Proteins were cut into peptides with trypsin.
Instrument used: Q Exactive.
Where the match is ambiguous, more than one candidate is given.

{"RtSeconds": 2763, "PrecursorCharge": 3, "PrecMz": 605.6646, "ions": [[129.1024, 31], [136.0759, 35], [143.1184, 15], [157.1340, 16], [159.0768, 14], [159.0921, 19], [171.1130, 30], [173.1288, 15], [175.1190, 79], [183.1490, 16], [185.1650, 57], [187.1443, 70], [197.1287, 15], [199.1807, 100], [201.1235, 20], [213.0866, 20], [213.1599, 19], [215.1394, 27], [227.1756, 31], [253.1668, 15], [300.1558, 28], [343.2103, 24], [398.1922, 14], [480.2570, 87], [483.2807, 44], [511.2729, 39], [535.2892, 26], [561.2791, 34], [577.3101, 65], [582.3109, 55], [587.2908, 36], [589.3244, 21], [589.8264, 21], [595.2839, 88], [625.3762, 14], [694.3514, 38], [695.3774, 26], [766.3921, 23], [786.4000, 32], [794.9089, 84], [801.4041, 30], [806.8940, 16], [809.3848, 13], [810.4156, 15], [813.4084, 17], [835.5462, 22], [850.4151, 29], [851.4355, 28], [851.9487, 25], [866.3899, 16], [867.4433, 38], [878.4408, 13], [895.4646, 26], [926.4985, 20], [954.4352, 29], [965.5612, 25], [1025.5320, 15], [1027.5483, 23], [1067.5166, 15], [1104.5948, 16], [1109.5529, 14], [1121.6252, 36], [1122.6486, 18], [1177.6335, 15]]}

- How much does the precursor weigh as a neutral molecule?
  1813.972 Da, i.e. (m/z − 1.00728) × 3.

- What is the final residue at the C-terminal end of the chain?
  R = arginine.

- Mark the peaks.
  175.1190 y1 | 480.2570 y4 | 595.2839 y5 | 694.3514 y6 | 809.3848 y7 | 794.9089 y14(2+) | 227.1756 b2 | 835.5462 b7 | 1121.6252 b10 | 786.4000 y14-17(2+) | 199.1807 a2

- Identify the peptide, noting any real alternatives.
  * LILRPIENGDVDGFTR - 99%

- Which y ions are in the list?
  y1, y4, y5, y6, y7 and y14.

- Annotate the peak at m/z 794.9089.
  The m/z 794.9089 peak is y14(2+), meaning the last 14 residues (LRPIENGDVDGFTR), charge 2+.

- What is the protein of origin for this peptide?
  Acetyl transferase (FRAAL4225, Q0RI05), residues 11 to 26.

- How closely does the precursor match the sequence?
  The m/z calculates to 605.6635, so the error is +1.8 ppm.